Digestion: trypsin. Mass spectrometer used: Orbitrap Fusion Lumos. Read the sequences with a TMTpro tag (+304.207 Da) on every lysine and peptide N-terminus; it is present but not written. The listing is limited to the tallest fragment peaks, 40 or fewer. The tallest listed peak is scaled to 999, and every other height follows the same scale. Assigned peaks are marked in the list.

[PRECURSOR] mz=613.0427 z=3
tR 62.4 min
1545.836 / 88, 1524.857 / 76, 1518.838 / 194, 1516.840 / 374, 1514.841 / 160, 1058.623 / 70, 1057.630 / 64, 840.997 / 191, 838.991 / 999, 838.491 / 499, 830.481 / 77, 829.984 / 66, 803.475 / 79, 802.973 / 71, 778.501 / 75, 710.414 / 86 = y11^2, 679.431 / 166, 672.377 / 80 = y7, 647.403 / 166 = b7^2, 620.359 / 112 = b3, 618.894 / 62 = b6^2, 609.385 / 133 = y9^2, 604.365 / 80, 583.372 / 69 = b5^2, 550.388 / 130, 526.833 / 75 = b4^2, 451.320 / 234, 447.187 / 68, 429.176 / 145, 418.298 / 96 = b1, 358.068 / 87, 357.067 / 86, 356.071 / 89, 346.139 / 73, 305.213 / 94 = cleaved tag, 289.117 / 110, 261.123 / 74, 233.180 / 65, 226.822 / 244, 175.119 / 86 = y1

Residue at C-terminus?
Residue: arginine (R).

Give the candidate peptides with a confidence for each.
ISDKLAGINAAR
How sure: 99%

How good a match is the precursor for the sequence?
The m/z should be 613.0432 in theory, so the error is -0.8 ppm.

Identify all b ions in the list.
b1, b3, b4, b5, b6 and b7.

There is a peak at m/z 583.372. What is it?
The peak at m/z 583.372 is the ion b5^2, which here means the first 5 residues (ISDKL), charge 2+.

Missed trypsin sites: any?
The missed-cleavage count is 1, with no cut after K4.